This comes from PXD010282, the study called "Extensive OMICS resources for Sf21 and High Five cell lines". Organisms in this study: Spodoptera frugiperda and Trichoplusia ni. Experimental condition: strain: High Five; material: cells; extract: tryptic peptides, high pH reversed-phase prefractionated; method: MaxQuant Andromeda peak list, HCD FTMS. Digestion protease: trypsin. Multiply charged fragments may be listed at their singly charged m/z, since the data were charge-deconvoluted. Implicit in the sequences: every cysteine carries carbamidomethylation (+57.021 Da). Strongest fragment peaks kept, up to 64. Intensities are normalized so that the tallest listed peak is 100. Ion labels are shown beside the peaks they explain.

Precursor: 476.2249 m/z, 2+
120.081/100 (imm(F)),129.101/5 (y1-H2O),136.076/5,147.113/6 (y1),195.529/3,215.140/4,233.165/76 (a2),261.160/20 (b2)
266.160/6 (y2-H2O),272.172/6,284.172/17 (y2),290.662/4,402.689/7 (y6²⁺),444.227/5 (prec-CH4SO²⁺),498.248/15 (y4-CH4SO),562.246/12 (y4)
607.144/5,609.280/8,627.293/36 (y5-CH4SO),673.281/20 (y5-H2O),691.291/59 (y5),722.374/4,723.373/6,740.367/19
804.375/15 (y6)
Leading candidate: FLEMM[Oxidation]HK (75%) / FLEM[Oxidation]MHK (25%)